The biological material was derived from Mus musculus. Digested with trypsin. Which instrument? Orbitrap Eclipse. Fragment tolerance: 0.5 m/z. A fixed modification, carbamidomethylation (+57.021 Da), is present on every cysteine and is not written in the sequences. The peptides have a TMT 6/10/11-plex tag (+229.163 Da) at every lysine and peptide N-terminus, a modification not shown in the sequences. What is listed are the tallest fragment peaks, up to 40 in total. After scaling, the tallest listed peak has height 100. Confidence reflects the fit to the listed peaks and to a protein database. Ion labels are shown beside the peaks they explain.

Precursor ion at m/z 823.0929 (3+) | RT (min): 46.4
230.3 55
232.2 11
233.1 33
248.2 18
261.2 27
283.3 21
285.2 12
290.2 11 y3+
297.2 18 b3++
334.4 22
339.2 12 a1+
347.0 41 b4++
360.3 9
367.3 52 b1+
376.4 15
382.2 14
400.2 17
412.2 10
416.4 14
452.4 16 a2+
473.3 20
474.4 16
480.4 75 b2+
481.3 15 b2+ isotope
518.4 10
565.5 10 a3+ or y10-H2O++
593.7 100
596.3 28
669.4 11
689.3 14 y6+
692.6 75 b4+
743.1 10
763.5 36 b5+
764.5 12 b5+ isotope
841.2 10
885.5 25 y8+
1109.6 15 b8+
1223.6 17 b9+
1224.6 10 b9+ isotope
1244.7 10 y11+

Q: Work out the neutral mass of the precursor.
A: Computed: 2466.257 Da. Method: (m/z − 1.00728) × 3.

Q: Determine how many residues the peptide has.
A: 20 residues long.

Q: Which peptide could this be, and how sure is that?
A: HIIVACEGNPYVPVHFDATV
Conf.: high, 99%

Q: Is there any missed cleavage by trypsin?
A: None present.

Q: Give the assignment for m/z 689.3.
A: That peak, m/z 689.3, is y6+: the last 6 residues (HFDATV), charge 1+.

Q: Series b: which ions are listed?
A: b1, b2, b3, b4, b5, b8 and b9.

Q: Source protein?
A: Ribonuclease pancreatic (Rnase1, P00683), residues 130 to 149; the same sequence is also encoded elsewhere (other genes: 1).